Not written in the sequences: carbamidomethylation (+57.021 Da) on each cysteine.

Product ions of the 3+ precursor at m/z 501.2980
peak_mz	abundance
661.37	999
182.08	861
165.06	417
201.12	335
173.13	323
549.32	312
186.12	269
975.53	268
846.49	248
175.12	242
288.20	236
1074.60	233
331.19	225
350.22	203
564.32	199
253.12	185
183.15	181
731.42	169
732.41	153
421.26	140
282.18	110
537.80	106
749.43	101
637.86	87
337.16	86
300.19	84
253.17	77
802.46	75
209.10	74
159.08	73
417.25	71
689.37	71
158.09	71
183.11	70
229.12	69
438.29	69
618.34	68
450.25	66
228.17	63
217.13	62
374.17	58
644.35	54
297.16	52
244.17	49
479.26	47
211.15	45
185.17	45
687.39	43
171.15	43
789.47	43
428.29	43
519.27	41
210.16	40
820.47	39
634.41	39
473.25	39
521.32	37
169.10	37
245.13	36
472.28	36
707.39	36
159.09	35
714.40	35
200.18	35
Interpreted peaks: 175.12 (y1 +R) | 288.20 (y2 +L) | 417.25 (y3 +E) | 564.32 (y4 +F) | 661.37 (y5 +P) | 331.19 (y5++) | 789.47 (y6 +K) | 846.49 (y7 +G) | 975.53 (y8 +E) | 1074.60 (y9 +V) | 537.80 (y9++) | 637.86 (y11++ +TV) | 687.39 (y12++ +V) | 228.17 (b2 +KV) | 428.29 (b4 +TV) | 421.26 (b8++) | 158.09 (y1-NH3) | 644.35 (y5-NH3) | 479.26 (y8-H2O++) | 210.16 (b2-H2O) | 211.15 (b2-NH3) | 200.18 (a2) | 173.13 (int(VT-CO)) | 183.11 (int(VT-H2O)) | 186.12 (int(GK)) | 201.12 (int(VT)) | 217.13 (int(PF-CO)) | 229.12 (int(VE)) | 245.13 (int(PF)) | 282.18 (int(VTV-H2O)) | 300.19 (int(VTV)) | 374.17 (int(PFE))
Rank 1: KVTVVEGKPFELR
Posterior probability: 99%
Next best: none in contention
Mods: none
Molecular formula: C69H116N18O19
Calculated mass: 1500.8664 Da
Mass error: +3.8 ppm
Intensity explained: 57%
Residues the ladder does not order: T3-V4

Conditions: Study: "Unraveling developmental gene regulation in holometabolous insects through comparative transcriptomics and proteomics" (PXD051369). Sample species: Bombyx mori. Experimental condition: material: whole animal; time: pupa, day 3 post-pupation; stage: pupa. Enzyme used for proteolysis: trypsin. Spectra from Orbitrap Exploris 480, fragmentation method HCD.